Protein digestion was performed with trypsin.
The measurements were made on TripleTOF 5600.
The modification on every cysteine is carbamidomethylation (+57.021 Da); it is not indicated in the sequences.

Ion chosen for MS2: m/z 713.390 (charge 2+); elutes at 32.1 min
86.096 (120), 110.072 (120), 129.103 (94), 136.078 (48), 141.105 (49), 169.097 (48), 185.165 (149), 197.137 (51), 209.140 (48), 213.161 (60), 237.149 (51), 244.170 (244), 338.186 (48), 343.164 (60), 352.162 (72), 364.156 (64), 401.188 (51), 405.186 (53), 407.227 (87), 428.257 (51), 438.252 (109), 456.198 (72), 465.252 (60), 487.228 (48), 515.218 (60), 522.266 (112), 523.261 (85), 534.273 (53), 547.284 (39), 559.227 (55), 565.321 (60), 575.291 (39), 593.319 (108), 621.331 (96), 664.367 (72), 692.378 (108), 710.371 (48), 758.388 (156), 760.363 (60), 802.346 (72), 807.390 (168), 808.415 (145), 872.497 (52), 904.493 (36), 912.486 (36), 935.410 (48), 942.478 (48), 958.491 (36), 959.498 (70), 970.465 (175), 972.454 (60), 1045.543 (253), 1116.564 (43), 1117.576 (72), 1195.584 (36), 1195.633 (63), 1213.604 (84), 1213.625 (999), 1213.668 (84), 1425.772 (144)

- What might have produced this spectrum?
  VIPASSLHVDYPK
Probability correct: 99%

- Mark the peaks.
  y11 (1213.625); y9 (1045.543); y2 (244.170); y6 (758.388); a2 (185.165); prec (1425.772); imm. L/I (86.096); imm. H (110.072); y5 (621.331); y1-H2O (129.103); y3 (407.227); y9++ (523.261); internal HVD (352.162); y11-H2O (1195.633); b2 (213.161); internal PASS (343.164); imm. Y (136.078); internal PA (169.097); internal SLH (338.186); y10 (1116.564); y8 (958.491)